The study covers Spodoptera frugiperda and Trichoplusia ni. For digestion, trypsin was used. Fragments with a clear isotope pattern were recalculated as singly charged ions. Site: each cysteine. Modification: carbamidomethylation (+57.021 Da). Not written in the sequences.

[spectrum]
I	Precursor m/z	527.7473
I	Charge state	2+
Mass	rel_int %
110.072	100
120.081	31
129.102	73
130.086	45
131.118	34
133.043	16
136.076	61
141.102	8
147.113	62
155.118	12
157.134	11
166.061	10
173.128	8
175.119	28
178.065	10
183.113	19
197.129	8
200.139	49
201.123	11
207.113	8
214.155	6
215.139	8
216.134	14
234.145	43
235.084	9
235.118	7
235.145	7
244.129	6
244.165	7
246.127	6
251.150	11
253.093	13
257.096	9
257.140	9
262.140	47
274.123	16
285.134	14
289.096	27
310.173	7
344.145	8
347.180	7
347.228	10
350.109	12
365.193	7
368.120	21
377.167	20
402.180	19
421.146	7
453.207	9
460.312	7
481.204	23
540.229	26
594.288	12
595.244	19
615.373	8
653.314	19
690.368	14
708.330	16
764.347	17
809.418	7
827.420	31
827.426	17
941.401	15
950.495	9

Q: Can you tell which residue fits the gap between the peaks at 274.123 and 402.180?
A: Here the gap is 128.057, a match for glutamine (Q) with its residue mass of 128.059.

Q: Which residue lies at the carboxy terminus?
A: K, lysine.

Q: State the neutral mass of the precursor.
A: A neutral mass of 1053.480 Da follows from (m/z − 1.00728) × 2.

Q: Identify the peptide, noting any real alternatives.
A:
1) ICQLYDDK: 99%

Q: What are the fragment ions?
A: 147.113 y1; 262.140 y2; 377.167 y3; 540.229 y4; 653.314 y5; 941.401 y7; 274.123 b2; 402.180 b3; 129.102 y1-H2O; 130.086 y1-NH3; 244.129 y2-H2O; 764.347 y6-NH3; 246.127 a2; 133.043 immonium C(cam); 136.076 immonium Y

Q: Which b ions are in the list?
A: b2 and b3.

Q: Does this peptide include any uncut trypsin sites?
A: Missed cleavages: none.